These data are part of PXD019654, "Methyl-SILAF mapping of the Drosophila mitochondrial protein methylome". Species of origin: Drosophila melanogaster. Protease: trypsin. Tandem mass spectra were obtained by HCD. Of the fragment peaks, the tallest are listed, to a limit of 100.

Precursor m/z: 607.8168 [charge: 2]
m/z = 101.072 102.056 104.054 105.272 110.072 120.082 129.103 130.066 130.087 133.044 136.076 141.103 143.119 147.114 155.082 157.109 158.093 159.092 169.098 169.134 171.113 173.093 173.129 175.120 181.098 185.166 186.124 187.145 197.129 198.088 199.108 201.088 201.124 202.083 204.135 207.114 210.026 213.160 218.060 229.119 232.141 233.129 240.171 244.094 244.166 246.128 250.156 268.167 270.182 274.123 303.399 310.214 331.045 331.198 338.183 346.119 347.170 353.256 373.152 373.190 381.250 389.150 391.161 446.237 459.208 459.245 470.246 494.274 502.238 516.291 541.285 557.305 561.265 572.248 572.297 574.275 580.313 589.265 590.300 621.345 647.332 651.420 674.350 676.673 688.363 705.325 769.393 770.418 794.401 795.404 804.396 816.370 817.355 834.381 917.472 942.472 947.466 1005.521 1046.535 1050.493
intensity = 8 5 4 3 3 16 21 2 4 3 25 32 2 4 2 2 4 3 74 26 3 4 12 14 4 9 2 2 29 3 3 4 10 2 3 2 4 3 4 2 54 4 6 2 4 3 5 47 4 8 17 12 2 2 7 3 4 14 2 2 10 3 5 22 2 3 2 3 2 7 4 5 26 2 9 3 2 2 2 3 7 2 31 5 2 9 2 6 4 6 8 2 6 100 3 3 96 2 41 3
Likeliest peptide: APVIC[Carbamidomethyl]LDVDGR (confidence 0.99)
Intensity explained: 70%
Residues whose order the peaks leave open: none
Annotation:
y(1) +R 175.12
y(2) +G 232.14
y(3) +D 347.17
y(4) +V 446.24
y(5) +D 561.27
y(6) +L 674.35
y(7) +C[Carbamidomethyl] 834.38
y(8) +I 947.47
y(9) +V 1046.54
y(10)^2+ +P 572.30
b(2) +AP 169.10
b(3) +V 268.17
b(4) +I 381.25
b(5) +C[Carbamidomethyl] 541.29
b(7) +LD 769.39
y(1)-H2O 157.11
y(1)-NH3 158.09
y(7)-H2O 816.37
y(7)-NH3 817.36
b(3)-H2O 250.16
a(2) 141.10
a(3) 240.17
a(4) 353.26
int PV-CO 169.13
int VI-CO 185.17
int PV 197.13
int LD-CO 201.12
int VI 213.16
int LD 229.12
int IC[Carbamidomethyl]-CO 246.13
int IC[Carbamidomethyl] 274.12
int PVI 310.21
int VIC[Carbamidomethyl] 373.19
int C[Carbamidomethyl]LD 389.15
int PVIC[Carbamidomethyl] 470.25
int IC[Carbamidomethyl]LD 502.24
imm. C(cam) 133.04